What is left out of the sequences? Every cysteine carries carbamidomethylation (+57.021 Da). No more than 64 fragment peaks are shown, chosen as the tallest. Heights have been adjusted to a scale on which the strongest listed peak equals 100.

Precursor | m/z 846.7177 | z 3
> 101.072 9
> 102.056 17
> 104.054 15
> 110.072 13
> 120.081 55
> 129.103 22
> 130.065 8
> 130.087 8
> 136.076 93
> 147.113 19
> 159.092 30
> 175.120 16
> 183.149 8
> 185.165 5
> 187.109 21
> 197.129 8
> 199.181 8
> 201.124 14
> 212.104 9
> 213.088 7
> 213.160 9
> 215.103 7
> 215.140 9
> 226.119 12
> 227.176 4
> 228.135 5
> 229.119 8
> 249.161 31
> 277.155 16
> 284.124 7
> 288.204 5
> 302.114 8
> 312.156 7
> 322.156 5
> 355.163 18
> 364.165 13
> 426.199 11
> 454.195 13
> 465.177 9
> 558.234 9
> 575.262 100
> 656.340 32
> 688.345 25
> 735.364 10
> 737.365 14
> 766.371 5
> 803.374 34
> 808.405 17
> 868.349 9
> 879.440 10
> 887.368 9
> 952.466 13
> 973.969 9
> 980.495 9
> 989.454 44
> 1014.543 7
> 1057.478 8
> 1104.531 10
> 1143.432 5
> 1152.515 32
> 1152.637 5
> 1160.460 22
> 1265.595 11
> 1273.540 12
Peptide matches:
#1 YIMSNSGDYEILYWDIPNGCK - 99%
Modifications: only the fixed ones | Elemental formula: C114H164N26O36S2 | Mass error: +2.7 ppm | Protein's organism: Homo sapiens | Stretches of unproven order: Y1-I2, M3-D8, Y9-E10, P17-N18, G19-C20
Identified fragments: E immonium (102.056); M immonium (104.054); y1-H2O (129.103); y1-NH3 (130.087); Y immonium (136.076); y1 (147.113); W immonium (159.092); IL-CO internal (199.181); DI-CO internal (201.124); PN internal (212.104); IL internal (227.176); DI internal (229.119); a2 (249.161); b2 (277.155); WD internal (302.114); y3 (364.165); YWD internal (465.177); y5-NH3 (558.234); y5 (575.262); y6 (688.345); y7 (803.374); b8 (868.349); y8 (989.454); b10-NH3 (1143.432); y9 (1152.515); b10 (1160.460); y10 (1265.595); b11 (1273.540)

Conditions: This sample is of Homo sapiens origin. Conditions of this sample: material: kidney tissue; method: LC-MS/MS, Q Exactive HF. The digest was prepared with trypsin. Acquired with HCD fragmentation.